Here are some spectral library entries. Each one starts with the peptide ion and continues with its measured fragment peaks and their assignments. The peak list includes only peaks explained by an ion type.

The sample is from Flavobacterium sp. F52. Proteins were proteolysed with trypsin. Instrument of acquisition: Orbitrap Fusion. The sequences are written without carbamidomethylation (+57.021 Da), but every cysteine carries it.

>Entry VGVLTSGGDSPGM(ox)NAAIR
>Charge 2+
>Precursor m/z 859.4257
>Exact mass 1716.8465
850.922;1000 (precursor-NH3++)
845.425;894 (y8)
850.425;866 (precursor-H2O++)
731.844;495 (y15++)
932.464;450 (y9)
786.393;354 (b9)
873.422;348 (b10)
675.304;320 (y14++)
470.294;281 (b5)
614.343;261 (b7)
452.289;196 (b5-H2O)
557.330;189 (b6)
596.339;175 (b7-H2O)
781.376;171 (y16++)
827.426;167 (precursor-CH4SO++)
369.250;159 (b4)
359.239;153 (y3)
1104.506;147 (y11)
256.165;116 (b3)
666.295;114 (y14-H2O++)
1047.490;102 (y10)
442.299;94 (a5)
809.888;94 (y17++)
1349.617;94 (y14)
1230.549;92 (y13-H2O)
624.782;90 (y13++)
722.844;90 (y15-H2O++)
768.378;86 (b9-H2O)
691.353;83 (y6)
$$$$
Probability: 99%

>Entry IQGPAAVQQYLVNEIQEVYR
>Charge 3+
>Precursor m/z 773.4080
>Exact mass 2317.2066
694.348;1000 (y5)
1050.519;677 (y8)
807.433;638 (y6)
637.363;572 (b7)
893.479;509 (b9)
1056.544;310 (b10)
1149.590;267 (y9)
566.289;263 (y4)
538.294;257 (b6)
936.475;238 (y7)
1039.530;193 (b10-NH3)
765.427;184 (b8)
338.182;154 (y2)
437.247;151 (y3)
1169.632;115 (b11)
575.294;107 (y9++)
526.261;98 (y8++ isotope)
525.763;89 (y8++)
620.346;83 (b7-NH3)
768.393;81 (y12-H2O++)
677.328;72 (y5-NH3)
244.093;72 (NE internal)
832.914;66 (y13-NH3++)
832.424;65 (y13-H2O++)
1039.028;64 (y18++)
$$$$
Probability: 99%

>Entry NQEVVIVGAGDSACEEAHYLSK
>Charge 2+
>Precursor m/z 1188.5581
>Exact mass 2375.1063
471.219;1000 (b4)
683.371;866 (b6)
570.286;826 (b5)
782.438;600 (b7)
372.151;502 (b3)
647.354;248 (y5)
666.341;241 (b6-NH3)
910.496;232 (b9)
1180.056;204 (precursor-NH3++)
510.288;139 (y4)
542.292;116 (a5)
839.465;111 (b8)
552.279;110 (b5-H2O)
1071.984;94 (b20++)
553.251;84 (b5-NH3)
1136.498;83 (y9)
347.235;71 (y3)
655.374;71 (a6)
357.175;63 (QEV internal)
950.499;56 (b10-NH3)
454.190;55 (b4-NH3)
976.476;55 (y8)
765.416;54 (b7-NH3)
967.515;54 (b10)
312.230;52 (VVI internal)
1466.624;48 (y13)
226.086;46 (b2-NH3)
443.221;46 (a4)
1106.500;46 (b21-H2O++)
895.417;41 (y17-NH3++)
$$$$
Probability: 99%